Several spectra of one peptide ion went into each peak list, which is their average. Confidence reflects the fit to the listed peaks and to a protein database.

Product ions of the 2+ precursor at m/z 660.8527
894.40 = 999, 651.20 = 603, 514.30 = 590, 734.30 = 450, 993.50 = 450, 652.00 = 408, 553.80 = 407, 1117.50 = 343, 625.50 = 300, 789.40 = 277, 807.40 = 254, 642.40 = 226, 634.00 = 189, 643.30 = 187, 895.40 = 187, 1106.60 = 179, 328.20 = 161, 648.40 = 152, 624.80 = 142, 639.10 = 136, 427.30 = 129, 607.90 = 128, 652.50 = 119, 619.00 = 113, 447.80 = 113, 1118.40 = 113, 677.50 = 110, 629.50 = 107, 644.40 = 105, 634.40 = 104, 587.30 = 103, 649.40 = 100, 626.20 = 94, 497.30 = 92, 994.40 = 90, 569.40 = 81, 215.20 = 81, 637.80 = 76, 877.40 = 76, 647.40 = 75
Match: TLLVC[Carbamidomethyl]GYPNVGK
Match confidence: 0.99
PTMs: carbamidomethylation on C5
Formula: C59H97N15O17S
Calculated monoisotopic mass: 1319.6908 Da
Intensity explained: 61%
Backbone bonds with an ion: 7 of 11
From protein: Probable nucleolar GTP-binding protein 1 (nog1, O94659)
Position in protein: 170-181
Taxon: Schizosaccharomyces pombe
Assigned peaks: {"514.30": "y5", "677.50": "y6", "734.30": "y7", "894.40": "y8", "447.80": "y8++", "993.50": "y9", "1106.60": "y10", "553.80": "y10++", "215.20": "b2", "328.20": "b3", "427.30": "b4", "587.30": "b5", "807.40": "b7", "1117.50": "b10", "877.40": "y8-NH3", "569.40": "b5-H2O", "789.40": "b7-H2O", "497.30": "y5-NH3 or y9++", "895.40": "y8 isotope", "994.40": "y9 isotope", "1118.40": "b10 isotope"}

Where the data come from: Source species: Schizosaccharomyces pombe. Ion dissociation was performed by CID. Fragment masses are of low resolution, good to about 0.5 m/z.